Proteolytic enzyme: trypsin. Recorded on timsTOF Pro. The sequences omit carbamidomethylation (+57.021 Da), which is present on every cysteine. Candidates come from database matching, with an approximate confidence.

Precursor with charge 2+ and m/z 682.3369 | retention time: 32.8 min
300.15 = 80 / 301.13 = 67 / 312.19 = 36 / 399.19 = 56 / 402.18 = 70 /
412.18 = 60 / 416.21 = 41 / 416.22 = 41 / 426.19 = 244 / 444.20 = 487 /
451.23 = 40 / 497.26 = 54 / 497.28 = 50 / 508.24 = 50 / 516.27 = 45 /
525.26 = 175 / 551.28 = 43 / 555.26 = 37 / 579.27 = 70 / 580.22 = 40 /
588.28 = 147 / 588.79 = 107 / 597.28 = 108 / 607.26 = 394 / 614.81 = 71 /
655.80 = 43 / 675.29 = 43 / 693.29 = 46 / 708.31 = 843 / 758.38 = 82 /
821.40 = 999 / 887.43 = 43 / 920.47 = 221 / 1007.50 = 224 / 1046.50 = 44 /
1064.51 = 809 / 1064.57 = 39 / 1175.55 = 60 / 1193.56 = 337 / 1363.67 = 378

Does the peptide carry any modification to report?
No, none.

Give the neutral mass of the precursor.
The neutral mass is 1362.659 Da, from (m/z − 1.00728) × 2.

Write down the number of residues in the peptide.
Residue count: 12.

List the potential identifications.
* GLEGSVLTYHCK (0.99)

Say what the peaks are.
b3 (300.15), int YH (301.13), int TYH (402.18), b5-H2O (426.19), b6-H2O (525.26), y10-H2O++ (588.28), y10++ (597.28), y4 (607.26), y5 (708.31), y6 (821.40), b9 (920.47), y8 (1007.50), y9-H2O (1046.50), y9 (1064.51), y10-H2O (1175.55), y10 (1193.56), precursor (1363.67)

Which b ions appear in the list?
b3 and b9.

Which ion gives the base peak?
m/z 821.40 is labelled y6, which refers to the last 6 residues (LTYHCK), charge 1+.

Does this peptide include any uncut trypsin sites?
None present.